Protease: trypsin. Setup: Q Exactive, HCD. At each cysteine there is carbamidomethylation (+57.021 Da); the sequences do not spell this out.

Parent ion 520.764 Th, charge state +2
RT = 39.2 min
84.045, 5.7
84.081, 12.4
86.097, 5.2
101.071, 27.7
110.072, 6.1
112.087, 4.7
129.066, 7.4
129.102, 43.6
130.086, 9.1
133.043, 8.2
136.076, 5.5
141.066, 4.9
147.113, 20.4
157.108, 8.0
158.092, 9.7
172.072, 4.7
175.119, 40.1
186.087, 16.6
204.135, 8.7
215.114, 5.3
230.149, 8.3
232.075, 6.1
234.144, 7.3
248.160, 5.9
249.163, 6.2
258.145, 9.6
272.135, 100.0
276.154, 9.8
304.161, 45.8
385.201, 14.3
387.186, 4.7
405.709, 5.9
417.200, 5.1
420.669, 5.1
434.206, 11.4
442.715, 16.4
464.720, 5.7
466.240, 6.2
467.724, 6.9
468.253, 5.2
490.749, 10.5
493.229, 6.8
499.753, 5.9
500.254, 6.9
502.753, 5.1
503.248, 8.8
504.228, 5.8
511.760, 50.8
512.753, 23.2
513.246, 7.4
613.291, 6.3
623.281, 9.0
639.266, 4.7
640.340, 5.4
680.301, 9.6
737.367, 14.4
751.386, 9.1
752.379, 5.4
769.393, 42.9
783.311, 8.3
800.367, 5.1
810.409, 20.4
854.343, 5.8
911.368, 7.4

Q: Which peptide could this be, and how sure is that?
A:
1. RDPPRDER, probability 99%

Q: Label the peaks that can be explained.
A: 272.135 [b2] | 511.760 [prec-H2O^2] | 304.161 [y2] | 769.393 [y6] | 175.119 [y1] | 442.715 [y7^2] | 737.367 [b6] | 385.201 [y6^2] | 158.092 [y1-NH3] | 751.386 [y6-H2O] | 157.108 [y1-H2O] | 466.240 [b4] | 84.045 [Imm-E-H2O] | 112.087 [Imm-R-NH3]
Probably mixed in: GGGACHVQEK, charge 2, m/z 521.74; its peaks: 147.113 [y1] | 172.072 [b3] | 276.154 [y2] | 639.266 [b7] | 640.340 [y5] | 800.367 [y6]